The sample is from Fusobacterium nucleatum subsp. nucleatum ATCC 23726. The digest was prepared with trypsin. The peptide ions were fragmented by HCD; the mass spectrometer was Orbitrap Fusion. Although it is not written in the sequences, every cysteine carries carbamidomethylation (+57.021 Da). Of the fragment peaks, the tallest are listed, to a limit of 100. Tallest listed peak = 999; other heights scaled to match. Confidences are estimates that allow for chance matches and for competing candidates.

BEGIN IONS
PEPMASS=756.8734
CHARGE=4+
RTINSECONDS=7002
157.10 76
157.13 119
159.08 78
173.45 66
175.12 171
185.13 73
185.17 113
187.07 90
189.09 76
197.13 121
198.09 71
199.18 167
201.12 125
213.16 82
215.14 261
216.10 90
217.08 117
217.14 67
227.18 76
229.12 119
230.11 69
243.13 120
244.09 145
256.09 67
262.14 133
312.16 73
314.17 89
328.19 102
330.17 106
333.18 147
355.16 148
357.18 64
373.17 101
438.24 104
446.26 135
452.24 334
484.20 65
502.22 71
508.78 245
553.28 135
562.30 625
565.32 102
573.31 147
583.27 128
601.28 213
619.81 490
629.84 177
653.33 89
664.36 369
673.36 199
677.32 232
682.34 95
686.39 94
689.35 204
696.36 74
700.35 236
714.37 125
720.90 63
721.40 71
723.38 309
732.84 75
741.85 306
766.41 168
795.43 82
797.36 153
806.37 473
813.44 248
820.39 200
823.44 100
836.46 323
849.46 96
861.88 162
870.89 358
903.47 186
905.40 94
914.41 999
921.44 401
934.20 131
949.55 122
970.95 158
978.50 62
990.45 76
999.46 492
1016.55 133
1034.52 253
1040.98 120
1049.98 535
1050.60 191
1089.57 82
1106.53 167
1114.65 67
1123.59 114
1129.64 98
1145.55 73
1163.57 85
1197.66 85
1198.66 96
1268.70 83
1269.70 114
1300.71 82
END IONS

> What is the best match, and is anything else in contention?
1. VGDTVEVLITGLSEEEDDQEYITASRR (prob. 98%)

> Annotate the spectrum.
157.10 b2, 159.08 internal TG, 175.12 y1, 185.17 internal VL-CO, 189.09 internal DT-CO, 197.13 internal IT-H2O, 199.18 internal LI-CO, 201.12 internal TV, 213.16 internal VL, 215.14 internal IT, 216.10 internal DQ-CO, 217.08 internal DT, 227.18 internal LI, 229.12 internal VE, 244.09 internal DQ, 312.16 internal TVE-H2O, 328.19 internal VEV, 330.17 internal TVE, 355.16 b4-H2O, 373.17 b4, 562.30 y9^2, 573.31 y5-NH3, 583.27 b6-H2O, 601.28 b6, 619.81 y10^2, 677.32 y11^2, 682.34 b7-H2O, 686.39 y6-NH3, 700.35 b7, 732.84 y12-H2O^2, 741.85 y12^2, 795.43 b8-H2O, 797.36 y13-H2O^2, 806.37 y13^2, 813.44 b8, 849.46 y7-NH3, 861.88 y14-H2O^2, 870.89 y14^2, 905.40 y15-H2O^2, 914.41 y15^2, 970.95 y16^2, 978.50 y8-NH3, 990.45 y17-H2O^2, 999.46 y17^2, 1040.98 y18-H2O^2, 1049.98 y18^2, 1106.53 y19^2, 1123.59 y9
Probable co-eluting peptide: ALTHTELHIIESIGENTQLTMNELADK (4+), giving 185.13 b2, 262.14 y2, 333.18 y3, 446.26 y4, 653.33 b6, 689.35 y6, 766.41 b7, 820.39 y7, 903.47 b8, 921.44 y8, 1016.55 b9, 1034.52 y9, 1129.64 b10